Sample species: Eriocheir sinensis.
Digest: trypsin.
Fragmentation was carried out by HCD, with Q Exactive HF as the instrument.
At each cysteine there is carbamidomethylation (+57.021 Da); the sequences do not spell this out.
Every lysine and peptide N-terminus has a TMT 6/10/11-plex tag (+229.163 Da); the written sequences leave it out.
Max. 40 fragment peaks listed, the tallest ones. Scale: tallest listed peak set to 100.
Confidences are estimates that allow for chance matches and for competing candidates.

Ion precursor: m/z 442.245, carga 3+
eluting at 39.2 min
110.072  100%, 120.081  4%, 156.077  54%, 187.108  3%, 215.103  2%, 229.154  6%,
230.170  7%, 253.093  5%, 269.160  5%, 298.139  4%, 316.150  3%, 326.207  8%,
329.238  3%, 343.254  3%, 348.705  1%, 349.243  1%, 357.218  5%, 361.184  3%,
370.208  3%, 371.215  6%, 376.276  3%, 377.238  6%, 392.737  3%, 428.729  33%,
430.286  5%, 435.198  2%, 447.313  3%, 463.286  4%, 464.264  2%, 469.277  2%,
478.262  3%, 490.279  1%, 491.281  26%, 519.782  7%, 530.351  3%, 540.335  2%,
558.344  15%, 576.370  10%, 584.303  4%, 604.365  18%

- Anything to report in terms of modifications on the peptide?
  Modifications to report: none.

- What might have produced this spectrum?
  FNLHDVTLH
Confidence: high

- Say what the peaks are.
  110.072 imm. H | 120.081 imm. F | 156.077 y1 | 187.108 int. DV-CO | 215.103 int. DV | 230.170 tag ion | 253.093 int. HD | 269.160 y2 | 298.139 int. DVT-H2O | 316.150 int. DVT | 349.243 a1 | 361.184 y6++ | 370.208 y3 | 371.215 b4++ | 377.238 b1 | 428.729 b5++ | 463.286 a2 | 469.277 y4 | 478.262 b6++ | 491.281 b2 | 519.782 b7-H2O++ | 576.370 a3 | 584.303 y5 | 604.365 b3

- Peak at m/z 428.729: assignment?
  The signal at m/z 428.729 is annotated b5++: the first 5 residues (FNLHD), charge 2+.

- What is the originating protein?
  Elongation factor 2 (EF2, I0CF14), residues 688 to 696.